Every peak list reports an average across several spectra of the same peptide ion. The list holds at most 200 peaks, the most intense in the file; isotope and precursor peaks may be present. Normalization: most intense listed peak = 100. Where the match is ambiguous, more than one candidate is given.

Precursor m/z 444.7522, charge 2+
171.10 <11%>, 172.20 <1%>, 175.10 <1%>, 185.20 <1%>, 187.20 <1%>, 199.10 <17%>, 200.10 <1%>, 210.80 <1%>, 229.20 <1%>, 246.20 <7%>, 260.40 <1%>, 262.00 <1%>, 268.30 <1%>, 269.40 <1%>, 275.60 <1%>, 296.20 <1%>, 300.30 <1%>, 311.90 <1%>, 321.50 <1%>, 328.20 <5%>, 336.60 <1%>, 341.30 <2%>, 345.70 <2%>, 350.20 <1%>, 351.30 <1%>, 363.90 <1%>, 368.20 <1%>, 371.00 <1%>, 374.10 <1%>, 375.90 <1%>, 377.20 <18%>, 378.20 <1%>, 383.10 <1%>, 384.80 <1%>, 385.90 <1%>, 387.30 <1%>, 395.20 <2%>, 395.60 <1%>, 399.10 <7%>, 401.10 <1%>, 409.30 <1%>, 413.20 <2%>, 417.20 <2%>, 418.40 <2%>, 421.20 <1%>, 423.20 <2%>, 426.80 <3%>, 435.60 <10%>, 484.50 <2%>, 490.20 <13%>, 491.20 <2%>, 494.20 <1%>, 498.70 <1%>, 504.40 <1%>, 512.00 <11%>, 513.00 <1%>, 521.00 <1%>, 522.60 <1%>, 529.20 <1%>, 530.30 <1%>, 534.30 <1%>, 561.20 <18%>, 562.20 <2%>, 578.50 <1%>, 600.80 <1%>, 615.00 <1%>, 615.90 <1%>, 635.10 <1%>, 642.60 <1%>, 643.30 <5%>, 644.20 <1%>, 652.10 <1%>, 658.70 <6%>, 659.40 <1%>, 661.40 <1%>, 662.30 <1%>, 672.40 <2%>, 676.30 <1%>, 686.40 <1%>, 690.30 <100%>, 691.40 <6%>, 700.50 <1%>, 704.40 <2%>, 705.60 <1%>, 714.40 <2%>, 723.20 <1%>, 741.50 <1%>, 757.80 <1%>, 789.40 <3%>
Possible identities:
1. VVEALMAR - confident
Bond coverage: 6 of 7; Organism: Escherichia coli; Order not fixed by the main ion series: A7-R8
Peak annotations: 246.20 -> y2, 377.20 -> y3, 490.20 -> y4, 561.20 -> y5, 690.30 -> y6, 789.40 -> y7, 199.10 -> b2, 328.20 -> b3, 399.10 -> b4, 512.00 -> b5, 643.30 -> b6, 672.40 -> y6-H2O, 171.10 -> a2, 435.60 -> prec-H2O++, 378.20 -> y3 isotope, 491.20 -> y4 isotope, 513.00 -> b5 isotope, 562.20 -> y5 isotope, 644.20 -> b6 isotope, 691.40 -> y6 isotope

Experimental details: Species sampled: Escherichia coli. These are CID spectra. Fragment tolerance: 0.5 m/z.